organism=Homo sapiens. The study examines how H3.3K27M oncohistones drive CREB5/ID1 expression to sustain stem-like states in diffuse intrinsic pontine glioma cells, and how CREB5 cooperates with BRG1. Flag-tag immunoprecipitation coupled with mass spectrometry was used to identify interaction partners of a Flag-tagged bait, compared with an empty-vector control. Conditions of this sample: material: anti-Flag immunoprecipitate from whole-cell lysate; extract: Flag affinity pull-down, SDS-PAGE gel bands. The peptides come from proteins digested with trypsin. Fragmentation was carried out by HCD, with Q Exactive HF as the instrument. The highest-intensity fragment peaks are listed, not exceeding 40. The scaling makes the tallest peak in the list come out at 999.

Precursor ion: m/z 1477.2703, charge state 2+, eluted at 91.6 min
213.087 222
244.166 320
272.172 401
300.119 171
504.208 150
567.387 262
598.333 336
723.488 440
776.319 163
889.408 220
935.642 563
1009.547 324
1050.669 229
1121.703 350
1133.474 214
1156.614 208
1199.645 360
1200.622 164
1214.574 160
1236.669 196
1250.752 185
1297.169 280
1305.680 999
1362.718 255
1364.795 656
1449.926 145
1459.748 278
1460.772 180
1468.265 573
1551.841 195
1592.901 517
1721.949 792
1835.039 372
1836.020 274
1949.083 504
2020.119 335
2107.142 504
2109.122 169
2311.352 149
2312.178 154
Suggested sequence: ETLPDSGFSANIEDINEADLVRPLLPK
Assignment confidence: 99%
PTMs: none | Chemical formula: C130H209N33O45 | Calculated mass: 2952.5080 Da | Precursor mass error: +6.1 ppm | Share of listed intensity explained: 69% | Bond coverage: 16 of 26 | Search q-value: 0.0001 | Protein match: Protein SON (SON, P18583) | Order not fixed by the main ion series: E1-L3, P4-D5, S6-F8, D14-I15, L20-V21, P23-L25, P26-K27
Ion assignments: 213.087 = b2-18, 244.166 = y2, 300.119 = internal PDS, 504.208 = internal PDSGF, 567.387 = y5, 723.488 = y6, 935.642 = y8, 1050.669 = y9, 1121.703 = y10, 1199.645 = y22(2+), 1214.574 = b12-18, 1250.752 = y11, 1297.169 = y24-17(2+), 1305.680 = y24(2+), 1364.795 = y12, 1468.265 = prec-18(2+), 1592.901 = y14, 1721.949 = y15, 1835.039 = y16, 1949.083 = y17, 2020.119 = y18, 2107.142 = y19